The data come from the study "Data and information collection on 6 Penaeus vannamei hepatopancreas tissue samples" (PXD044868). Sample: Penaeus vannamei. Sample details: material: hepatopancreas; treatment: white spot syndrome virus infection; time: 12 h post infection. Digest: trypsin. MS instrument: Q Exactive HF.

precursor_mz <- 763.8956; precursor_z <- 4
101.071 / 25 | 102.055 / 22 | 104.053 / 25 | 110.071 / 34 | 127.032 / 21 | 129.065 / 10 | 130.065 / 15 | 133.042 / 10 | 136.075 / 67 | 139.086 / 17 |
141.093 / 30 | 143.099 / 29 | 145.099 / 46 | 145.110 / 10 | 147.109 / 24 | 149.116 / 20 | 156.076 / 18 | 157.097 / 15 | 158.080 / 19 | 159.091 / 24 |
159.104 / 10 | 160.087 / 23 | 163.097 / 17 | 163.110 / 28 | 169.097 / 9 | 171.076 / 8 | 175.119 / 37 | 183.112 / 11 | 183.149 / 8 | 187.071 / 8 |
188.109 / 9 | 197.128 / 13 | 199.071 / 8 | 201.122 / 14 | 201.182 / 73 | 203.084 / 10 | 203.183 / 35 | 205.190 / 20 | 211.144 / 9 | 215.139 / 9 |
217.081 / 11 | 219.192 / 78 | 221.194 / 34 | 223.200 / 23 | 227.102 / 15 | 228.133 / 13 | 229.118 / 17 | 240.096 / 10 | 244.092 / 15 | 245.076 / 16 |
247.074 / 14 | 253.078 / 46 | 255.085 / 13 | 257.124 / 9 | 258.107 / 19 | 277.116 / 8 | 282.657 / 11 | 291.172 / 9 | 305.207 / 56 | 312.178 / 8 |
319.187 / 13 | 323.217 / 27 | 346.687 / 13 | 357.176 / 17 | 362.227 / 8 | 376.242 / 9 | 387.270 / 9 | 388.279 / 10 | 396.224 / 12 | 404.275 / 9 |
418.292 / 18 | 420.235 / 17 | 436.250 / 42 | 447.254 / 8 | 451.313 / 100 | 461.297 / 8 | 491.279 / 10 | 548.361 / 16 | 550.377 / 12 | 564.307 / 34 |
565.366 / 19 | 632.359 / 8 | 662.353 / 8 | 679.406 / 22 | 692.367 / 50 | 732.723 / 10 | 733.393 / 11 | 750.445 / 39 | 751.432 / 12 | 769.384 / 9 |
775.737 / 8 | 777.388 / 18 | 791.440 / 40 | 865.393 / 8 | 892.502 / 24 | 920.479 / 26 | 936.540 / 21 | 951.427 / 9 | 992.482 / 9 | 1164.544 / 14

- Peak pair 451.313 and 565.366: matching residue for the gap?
  The two peaks differ by 114.053; this matches asparagine (N), residue mass 114.043.

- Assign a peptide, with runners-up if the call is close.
  1) [iTRAQ8plex]-MQQVENELDQVQEQLSVANNK[iTRAQ8plex]	confident, 99%

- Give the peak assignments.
  - y1+, 451.313
- b3+, 692.367
- b1+, 436.250
- b4+, 791.440
- y4+, 750.445
- b2+, 564.307
- b5+, 920.479
- imm(M), 104.053
- imm(Q), 101.071
- imm(E), 102.055
- y3+, 679.406
- y6+, 936.540
- y2+, 565.366
- int QVE, 357.176

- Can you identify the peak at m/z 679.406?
  The signal at m/z 679.406 is annotated y3+: the last 3 residues (NNK), charge 1+.

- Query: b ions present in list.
  b1, b2, b3, b4 and b5.